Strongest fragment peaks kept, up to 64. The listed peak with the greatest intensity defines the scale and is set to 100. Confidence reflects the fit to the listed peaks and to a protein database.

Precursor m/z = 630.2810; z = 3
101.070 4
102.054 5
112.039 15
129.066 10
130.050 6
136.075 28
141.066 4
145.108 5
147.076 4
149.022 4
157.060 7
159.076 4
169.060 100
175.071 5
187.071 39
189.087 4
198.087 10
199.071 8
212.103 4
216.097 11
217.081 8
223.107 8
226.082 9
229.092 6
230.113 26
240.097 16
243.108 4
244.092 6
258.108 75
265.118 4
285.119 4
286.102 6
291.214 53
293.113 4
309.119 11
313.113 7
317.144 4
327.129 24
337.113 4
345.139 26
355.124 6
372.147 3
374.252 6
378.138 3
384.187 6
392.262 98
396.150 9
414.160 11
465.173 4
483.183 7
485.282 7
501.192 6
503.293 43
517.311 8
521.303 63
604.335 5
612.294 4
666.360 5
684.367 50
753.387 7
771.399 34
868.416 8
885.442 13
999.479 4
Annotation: 291.214 (y1 +K(+144.10)), 392.262 (y2 +T), 521.303 (y3 +E), 684.367 (y4 +Y), 771.399 (y5 +S), 885.442 (y6 +N), 999.479 (y7 +N), 130.050 (b1 +(+42.01)-S), 187.071 (b2 +G), 258.108 (b3 +A), 345.139 (b4 +S), 374.252 (y2-H2O), 503.293 (y3-H2O), 666.360 (y4-H2O), 753.387 (y5-H2O), 868.416 (y6-NH3), 612.294 (y9-H2O++), 169.060 (b2-H2O), 240.097 (b3-H2O), 327.129 (b4-H2O), 414.160 (b5-H2O), 501.192 (b6-H2O), 102.054 (a1), 159.076 (a2), 230.113 (a3), 317.144 (a4), 129.066 (int GA), 147.076 (int SS-CO), 157.060 (int SS-H2O), 175.071 (int SS), 189.087 (int SE-CO), 198.087 (int GAS-H2O), 199.071 (int SE-H2O), 216.097 (int GAS), 217.081 (int SE), 229.092 (int NN), 243.108 (int QN), 265.118 (int YE-CO), 293.113 (int YE), 372.147 (int EQN), 101.070 (imm. Q), 136.075 (imm. Y), 145.108 (tag ion)
First choice: (+42.01)-SGASSSEQNNNSYETK(+144.10)
Certainty: confident, 99%
Other contenders: n/a
Mods: acetylation on the N-terminus and an iTRAQ 4-plex tag on K16; Molecular formula: C72[13C]3H117N22[15N]O34; Monoisotopic mass: 1887.8204 Da; Mass error: +0.4 ppm; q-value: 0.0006; Protein match: 6-phosphofructo-2-kinase/fructose-2,6-bisphosphatase 2 (PFKFB2, O60825); Order not fixed by the main ion series: S5-N9

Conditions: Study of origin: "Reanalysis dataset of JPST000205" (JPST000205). Origin (species): Homo sapiens. Sample conditions: strain: HCT116; material: cells; health: colorectal cancer; itraq mix: metastatic clone (116, 117) vs non-metastatic parent clone (114, 115). Enzyme used for proteolysis: trypsin. The spectra were recorded on LTQ Orbitrap Velos.